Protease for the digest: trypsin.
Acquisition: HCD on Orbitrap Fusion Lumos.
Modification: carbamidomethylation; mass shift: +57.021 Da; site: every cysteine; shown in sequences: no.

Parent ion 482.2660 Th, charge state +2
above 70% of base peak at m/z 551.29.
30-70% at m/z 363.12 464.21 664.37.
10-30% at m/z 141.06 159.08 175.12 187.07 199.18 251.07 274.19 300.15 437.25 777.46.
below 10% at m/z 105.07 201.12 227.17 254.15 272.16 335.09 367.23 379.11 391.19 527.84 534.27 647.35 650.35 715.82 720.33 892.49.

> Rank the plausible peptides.
ADLLNYVR
Reliability: 0.99
Other candidates: none found

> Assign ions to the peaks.
  551.29 y(4)
  664.37 y(5)
  777.46 y(6)
  300.15 b(3)
  437.25 y(3)
  187.07 b(2)
  199.18 internal LL-CO
  175.12 y(1)
  274.19 y(2)
  159.08 a(2)
  534.27 y(4)-NH3
  892.49 y(7)
  227.17 internal LL
  272.16 a(3)
  647.35 y(5)-NH3
  391.19 internal LNY

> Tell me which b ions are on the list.
b2 and b3.

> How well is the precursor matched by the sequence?
Calculated m/z 482.2665 implies an error of -1.1 ppm.